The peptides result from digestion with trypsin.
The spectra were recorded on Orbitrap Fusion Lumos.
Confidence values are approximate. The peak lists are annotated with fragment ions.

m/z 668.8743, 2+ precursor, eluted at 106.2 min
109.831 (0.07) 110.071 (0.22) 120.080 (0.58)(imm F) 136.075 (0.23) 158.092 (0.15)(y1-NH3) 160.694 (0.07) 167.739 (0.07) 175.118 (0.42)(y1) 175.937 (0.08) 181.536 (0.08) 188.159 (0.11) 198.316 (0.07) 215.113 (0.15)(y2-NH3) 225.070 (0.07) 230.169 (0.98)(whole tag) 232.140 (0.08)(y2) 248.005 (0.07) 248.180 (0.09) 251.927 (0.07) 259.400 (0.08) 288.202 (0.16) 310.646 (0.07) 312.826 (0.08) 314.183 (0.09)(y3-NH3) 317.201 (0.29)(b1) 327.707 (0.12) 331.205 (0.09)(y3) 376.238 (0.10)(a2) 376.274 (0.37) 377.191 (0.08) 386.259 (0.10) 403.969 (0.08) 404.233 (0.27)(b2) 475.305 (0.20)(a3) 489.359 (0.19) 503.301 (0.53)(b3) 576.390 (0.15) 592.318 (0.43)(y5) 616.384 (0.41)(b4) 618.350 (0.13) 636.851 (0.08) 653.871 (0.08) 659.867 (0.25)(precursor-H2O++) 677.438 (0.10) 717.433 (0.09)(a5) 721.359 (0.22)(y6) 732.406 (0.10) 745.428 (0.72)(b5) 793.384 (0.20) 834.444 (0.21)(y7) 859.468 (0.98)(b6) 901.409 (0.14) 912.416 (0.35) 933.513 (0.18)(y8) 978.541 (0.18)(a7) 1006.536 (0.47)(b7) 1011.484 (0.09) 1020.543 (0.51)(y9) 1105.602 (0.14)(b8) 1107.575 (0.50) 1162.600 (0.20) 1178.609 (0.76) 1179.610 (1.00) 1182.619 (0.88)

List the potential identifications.
[TMT6plex]-SSVLENFVGR
Est. probability: 99%

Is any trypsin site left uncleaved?
None present.

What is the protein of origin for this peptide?
dynamin GTPase (DNM2, A0ABI8AL26), residues 45 to 54; it is shared, with other genes numbering 3.

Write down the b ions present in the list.
b1, b2, b3, b4, b5, b6, b7 and b8.

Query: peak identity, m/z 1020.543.
m/z 1020.543 is due to y9, that is, the last 9 residues (SVLENFVGR), charge 1+.